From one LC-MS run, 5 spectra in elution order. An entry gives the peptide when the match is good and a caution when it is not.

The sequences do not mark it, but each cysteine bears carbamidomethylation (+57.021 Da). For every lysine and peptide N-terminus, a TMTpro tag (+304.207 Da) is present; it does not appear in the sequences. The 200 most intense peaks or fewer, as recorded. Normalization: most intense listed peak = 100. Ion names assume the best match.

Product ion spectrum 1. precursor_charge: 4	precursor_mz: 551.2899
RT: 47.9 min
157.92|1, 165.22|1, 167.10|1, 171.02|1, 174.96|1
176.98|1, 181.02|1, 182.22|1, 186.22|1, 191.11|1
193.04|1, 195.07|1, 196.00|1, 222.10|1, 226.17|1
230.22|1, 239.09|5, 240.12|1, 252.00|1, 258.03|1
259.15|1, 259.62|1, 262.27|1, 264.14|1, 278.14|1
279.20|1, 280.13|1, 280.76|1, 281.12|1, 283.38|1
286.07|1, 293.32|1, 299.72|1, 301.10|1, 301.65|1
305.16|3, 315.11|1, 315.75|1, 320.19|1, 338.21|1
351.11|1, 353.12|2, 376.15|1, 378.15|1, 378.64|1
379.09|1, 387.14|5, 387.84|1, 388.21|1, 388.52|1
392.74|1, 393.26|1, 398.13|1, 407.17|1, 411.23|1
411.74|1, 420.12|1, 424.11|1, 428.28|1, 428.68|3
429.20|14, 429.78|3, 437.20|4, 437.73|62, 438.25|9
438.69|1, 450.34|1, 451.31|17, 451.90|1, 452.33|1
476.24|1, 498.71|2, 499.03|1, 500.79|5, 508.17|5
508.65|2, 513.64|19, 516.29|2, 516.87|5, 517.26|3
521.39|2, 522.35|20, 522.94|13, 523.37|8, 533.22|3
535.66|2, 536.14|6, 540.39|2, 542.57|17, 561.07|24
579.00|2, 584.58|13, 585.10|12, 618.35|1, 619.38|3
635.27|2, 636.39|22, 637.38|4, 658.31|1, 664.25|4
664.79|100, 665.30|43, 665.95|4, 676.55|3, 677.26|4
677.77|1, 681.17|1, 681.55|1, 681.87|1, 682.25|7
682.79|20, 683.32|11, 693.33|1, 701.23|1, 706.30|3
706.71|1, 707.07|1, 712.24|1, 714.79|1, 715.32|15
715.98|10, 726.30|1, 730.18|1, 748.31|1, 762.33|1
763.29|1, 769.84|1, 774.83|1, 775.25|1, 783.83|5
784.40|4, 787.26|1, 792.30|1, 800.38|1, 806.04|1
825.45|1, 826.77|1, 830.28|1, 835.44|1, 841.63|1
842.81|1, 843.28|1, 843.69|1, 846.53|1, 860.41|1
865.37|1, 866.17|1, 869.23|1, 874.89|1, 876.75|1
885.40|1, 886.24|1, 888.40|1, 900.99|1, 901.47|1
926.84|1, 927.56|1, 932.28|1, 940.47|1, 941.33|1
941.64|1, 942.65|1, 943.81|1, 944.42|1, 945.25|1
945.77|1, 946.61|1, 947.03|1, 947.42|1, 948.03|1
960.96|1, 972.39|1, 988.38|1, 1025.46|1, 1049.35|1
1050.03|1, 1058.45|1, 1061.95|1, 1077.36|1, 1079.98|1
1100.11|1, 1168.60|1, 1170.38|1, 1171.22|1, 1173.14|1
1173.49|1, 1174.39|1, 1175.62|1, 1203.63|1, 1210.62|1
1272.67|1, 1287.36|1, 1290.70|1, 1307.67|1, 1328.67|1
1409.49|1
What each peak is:
- y1 +K, 451.31
- y2 +A, 522.35
- y3 +N, 636.39
- y4²⁺ +H, 387.14
- y5²⁺ +T, 437.73
- b8²⁺, 664.79
- b9²⁺ +T, 715.32
- b10²⁺ +H, 783.83
- b10³⁺, 522.94
- b11³⁺ +N, 561.07
- b12³⁺ +A, 584.58
- y3-NH3, 619.38
- b9-H2O²⁺, 706.30
- y3 isotope, 637.38
Interpretation: GRPQYCFDTHNAK (probable, 90%)
Molecular formula: C84[13C]14H150N24[15N]4O27S; Precursor mass error: +0.4 ppm; Explained intensity: 50%; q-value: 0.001; Observed mass: 2201.130 Da

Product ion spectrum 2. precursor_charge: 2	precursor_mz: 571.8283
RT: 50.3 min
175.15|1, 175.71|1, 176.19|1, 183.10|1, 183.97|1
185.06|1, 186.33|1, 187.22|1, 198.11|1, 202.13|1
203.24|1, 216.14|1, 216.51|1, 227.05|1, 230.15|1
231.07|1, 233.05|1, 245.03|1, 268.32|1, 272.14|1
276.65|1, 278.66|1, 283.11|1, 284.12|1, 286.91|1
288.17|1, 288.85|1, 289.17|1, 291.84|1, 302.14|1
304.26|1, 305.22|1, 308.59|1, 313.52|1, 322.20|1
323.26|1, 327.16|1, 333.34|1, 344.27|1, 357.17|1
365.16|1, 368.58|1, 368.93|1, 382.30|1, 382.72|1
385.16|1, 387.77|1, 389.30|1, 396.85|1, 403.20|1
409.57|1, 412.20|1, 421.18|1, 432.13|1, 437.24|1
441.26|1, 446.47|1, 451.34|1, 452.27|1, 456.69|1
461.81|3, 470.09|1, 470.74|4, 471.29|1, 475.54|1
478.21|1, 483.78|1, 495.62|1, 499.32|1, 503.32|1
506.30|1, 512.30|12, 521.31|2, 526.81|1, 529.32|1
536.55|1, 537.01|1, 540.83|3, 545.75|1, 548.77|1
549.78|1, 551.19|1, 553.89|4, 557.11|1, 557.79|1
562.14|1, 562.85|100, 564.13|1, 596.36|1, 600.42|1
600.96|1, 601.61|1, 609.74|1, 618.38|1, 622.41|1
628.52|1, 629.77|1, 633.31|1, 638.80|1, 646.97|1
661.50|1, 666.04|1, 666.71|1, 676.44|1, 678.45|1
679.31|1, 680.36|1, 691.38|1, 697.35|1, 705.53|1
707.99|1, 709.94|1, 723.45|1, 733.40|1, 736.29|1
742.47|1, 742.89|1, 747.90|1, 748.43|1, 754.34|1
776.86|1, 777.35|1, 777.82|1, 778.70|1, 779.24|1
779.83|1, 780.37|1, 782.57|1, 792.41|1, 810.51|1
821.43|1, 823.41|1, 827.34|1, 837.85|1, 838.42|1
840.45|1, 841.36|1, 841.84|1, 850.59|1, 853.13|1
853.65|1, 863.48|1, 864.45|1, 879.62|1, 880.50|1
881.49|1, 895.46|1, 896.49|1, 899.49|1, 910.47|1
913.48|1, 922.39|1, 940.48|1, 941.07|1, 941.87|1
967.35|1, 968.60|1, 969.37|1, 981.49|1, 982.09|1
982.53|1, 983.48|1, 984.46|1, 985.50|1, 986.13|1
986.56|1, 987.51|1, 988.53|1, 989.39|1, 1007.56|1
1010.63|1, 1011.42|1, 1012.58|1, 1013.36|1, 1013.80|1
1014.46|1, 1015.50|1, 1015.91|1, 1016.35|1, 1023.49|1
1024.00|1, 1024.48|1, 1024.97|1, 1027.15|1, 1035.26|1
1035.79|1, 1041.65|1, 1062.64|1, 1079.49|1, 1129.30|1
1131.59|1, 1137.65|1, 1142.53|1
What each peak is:
- p-H2O²⁺, 562.85
Interpretation: FVATSASR (possible, 60%)
Observed mass: 1141.642 Da

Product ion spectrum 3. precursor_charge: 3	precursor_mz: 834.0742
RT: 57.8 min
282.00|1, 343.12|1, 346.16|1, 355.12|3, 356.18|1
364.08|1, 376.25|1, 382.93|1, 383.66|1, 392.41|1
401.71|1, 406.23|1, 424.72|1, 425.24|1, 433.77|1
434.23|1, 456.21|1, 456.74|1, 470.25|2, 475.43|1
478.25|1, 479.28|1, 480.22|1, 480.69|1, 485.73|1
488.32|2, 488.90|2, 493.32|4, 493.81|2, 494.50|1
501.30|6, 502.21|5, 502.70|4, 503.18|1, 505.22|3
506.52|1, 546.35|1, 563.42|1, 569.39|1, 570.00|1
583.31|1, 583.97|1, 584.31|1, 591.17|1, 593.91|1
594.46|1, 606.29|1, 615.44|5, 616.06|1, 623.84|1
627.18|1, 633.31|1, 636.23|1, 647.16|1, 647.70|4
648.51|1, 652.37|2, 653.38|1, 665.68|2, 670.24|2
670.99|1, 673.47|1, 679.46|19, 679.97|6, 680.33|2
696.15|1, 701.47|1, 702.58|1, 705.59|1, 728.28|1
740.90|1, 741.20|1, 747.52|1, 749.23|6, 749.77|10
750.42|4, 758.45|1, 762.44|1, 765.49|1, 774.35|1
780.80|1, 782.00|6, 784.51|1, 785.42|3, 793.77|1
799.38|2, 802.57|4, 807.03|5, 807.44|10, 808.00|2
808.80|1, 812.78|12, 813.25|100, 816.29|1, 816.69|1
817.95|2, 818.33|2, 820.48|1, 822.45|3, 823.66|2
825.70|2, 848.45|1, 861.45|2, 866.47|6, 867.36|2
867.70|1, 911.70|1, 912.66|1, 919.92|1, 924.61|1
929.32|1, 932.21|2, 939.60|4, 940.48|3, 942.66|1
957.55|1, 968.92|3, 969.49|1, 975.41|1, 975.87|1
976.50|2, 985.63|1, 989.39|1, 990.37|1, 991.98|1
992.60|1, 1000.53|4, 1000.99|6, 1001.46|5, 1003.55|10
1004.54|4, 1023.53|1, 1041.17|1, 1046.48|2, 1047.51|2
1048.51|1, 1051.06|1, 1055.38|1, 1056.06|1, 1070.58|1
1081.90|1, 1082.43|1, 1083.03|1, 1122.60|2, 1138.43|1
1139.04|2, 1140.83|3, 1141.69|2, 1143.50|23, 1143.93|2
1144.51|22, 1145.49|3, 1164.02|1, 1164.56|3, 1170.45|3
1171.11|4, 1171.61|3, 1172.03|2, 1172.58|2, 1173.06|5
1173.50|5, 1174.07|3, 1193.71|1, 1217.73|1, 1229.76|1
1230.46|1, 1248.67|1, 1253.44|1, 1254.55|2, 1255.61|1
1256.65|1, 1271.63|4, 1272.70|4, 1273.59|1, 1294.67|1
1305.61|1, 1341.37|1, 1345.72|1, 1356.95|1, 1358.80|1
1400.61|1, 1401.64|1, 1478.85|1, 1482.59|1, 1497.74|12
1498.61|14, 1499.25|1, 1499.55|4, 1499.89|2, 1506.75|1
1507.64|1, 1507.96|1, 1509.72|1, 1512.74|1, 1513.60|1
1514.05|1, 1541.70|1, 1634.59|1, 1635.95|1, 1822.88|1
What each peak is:
- y3 +YYR, 501.30
- y11, 1143.50
- y12 +Q, 1271.63
- y14 +PE, 1497.74
- y14²⁺, 749.77
- b2 +SI, 505.22
- b5 +M(+15.99)LT, 866.47
- b6 +H, 1003.55
- b8²⁺ +PE, 615.44
- b9²⁺ +Q, 679.46
- b17²⁺, 1000.99
- b5 isotope, 867.36
- b6 isotope, 1004.54
- y14 isotope, 1498.61
Interpretation: SIM(+15.99)LTHPEQPGGATSGDYYR (confident, 99%)
Molecular formula: C102[13C]7H167N27[15N]2O36S; Precursor mass error: -0.7 ppm; Explained intensity: 23%; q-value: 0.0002; Observed mass: 2499.201 Da

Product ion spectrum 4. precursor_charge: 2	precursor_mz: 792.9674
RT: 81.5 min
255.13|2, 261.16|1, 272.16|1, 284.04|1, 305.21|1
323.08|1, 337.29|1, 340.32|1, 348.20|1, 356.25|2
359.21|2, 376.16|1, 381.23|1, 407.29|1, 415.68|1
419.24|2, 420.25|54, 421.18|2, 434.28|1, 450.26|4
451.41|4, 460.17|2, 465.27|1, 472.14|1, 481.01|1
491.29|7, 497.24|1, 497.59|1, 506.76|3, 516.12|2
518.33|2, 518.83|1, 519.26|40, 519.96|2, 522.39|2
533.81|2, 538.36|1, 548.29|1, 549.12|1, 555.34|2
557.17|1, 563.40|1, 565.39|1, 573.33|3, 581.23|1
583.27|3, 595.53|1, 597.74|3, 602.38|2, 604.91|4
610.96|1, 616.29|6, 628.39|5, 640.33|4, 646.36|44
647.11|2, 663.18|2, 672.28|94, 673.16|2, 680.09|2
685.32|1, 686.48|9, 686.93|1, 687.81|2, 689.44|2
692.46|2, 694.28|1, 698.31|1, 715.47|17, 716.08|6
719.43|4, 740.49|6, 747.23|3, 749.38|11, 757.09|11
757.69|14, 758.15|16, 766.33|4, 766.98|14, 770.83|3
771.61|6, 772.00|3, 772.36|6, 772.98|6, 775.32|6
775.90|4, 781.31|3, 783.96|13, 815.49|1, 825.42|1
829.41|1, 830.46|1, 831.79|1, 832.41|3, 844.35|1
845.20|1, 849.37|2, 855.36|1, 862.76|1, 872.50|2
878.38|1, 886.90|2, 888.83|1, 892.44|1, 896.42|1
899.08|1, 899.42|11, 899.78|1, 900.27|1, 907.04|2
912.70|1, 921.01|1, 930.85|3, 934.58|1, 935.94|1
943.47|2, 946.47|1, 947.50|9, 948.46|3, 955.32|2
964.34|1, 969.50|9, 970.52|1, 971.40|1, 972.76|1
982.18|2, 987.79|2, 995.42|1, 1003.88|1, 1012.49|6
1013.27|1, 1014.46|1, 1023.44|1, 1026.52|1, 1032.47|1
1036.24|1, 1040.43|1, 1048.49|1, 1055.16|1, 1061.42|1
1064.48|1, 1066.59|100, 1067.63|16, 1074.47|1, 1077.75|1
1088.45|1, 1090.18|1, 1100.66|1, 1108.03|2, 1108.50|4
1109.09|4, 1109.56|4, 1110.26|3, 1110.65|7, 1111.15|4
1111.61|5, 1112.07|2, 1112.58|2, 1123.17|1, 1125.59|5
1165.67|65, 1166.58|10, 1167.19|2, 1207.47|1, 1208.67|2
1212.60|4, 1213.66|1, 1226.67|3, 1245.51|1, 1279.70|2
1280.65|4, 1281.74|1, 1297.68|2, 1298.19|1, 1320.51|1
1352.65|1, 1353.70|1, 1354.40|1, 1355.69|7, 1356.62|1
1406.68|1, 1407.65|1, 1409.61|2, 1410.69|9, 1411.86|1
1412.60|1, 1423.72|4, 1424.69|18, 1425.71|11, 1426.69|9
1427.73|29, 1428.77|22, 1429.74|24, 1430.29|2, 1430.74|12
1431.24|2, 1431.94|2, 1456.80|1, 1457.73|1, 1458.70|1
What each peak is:
- y4, 460.17
- y5 +L, 573.33
- y6 +L, 686.48
- y9 +PGE, 969.50
- y10 +P, 1066.59
- y11 +V, 1165.67
- y11²⁺, 583.27
- b1 +D, 420.25
- b2 +V, 519.26
- b3 +P, 616.29
- b6 +PGE, 899.42
- b7 +L, 1012.49
- b8 +L, 1125.59
- b9 +T, 1226.67
- b10 +A, 1297.68
- b11 +I, 1410.69
- a2, 491.29
- p-H2O²⁺, 783.96
- b1 isotope, 421.18
- y9 isotope, 970.52
- y10 isotope, 1067.63
- y11 isotope, 1166.58
- b11 isotope, 1411.86
Interpretation: DVPPGELLTAIR (confident, 99%)
Molecular formula: C65[13C]7H122N16[15N]2O21; Precursor mass error: -0.3 ppm; Explained intensity: 36%; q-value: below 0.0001; Observed mass: 1583.920 Da

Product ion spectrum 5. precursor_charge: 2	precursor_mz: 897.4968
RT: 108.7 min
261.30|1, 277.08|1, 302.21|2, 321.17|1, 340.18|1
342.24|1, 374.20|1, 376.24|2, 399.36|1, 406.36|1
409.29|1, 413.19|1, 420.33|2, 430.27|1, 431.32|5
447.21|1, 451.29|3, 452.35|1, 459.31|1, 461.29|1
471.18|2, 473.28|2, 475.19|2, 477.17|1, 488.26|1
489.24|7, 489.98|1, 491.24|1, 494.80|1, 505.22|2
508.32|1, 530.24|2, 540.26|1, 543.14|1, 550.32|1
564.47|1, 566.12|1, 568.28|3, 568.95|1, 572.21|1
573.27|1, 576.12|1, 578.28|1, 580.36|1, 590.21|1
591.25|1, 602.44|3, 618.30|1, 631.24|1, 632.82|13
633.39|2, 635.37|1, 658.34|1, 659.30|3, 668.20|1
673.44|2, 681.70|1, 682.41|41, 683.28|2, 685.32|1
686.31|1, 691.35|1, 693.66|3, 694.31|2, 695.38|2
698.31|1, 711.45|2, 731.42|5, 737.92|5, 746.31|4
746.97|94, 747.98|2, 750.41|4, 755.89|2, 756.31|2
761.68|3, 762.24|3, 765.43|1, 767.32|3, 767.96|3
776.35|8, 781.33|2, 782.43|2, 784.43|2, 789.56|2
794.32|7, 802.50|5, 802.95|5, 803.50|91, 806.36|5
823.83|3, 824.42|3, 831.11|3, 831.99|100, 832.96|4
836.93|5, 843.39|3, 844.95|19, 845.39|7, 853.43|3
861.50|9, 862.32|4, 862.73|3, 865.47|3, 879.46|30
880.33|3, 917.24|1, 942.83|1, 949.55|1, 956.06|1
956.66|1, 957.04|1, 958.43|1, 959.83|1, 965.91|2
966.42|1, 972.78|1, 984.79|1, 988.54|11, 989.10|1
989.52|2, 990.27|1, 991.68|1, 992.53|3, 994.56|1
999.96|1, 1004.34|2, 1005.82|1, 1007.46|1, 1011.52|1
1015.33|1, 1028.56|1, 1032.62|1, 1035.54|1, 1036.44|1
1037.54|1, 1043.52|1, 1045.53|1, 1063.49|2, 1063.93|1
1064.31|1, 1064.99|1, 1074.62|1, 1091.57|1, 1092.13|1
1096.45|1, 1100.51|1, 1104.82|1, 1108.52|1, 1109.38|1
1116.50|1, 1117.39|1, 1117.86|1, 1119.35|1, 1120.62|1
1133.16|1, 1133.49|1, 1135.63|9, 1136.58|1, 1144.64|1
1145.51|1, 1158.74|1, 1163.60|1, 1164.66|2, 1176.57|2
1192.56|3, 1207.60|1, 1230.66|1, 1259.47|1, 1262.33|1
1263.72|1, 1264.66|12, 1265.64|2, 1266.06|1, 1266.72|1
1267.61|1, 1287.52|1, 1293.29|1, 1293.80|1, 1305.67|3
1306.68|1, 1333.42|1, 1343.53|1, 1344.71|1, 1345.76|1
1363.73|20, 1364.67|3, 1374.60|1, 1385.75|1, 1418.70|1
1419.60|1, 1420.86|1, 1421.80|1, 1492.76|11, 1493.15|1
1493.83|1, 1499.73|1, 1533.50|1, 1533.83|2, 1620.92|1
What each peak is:
- y4, 431.32
- y5 +V, 530.24
- y6 +E, 659.30
- y7 +F, 806.36
- y9 +GE, 992.53
- y10 +A, 1063.49
- y11 +E, 1192.56
- y12 +L, 1305.67
- b1 +A, 376.24
- b2 +I, 489.24
- b3 +L, 602.44
- b4 +E, 731.42
- b5 +A, 802.50
- b7 +GE, 988.54
- b8 +F, 1135.63
- b9 +E, 1264.66
- b10 +V, 1363.73
- b11 +E, 1492.76
- b8 isotope, 1136.58
- b9 isotope, 1265.64
- y12 isotope, 1306.68
- b10 isotope, 1364.67
Interpretation: AILEAGEFEVELGL (probable, 90%)
Molecular formula: C76[13C]7H133N15[15N]2O26; Precursor mass error: +0.4 ppm; Explained intensity: 16%; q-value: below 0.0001; Observed mass: 1792.979 Da

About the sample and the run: The sample was sourced from Streptomyces formicae. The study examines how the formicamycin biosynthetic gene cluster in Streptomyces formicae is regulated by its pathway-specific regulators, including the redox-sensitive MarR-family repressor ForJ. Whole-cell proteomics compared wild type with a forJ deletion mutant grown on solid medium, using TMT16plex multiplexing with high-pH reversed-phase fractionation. Experimental condition: material: whole-cell biomass; medium: SFM agar; time: 5 days growth. Protease: trypsin. The spectra come from Orbitrap Eclipse, and fragmentation was by CID. Fragment tolerance: 0.5 m/z.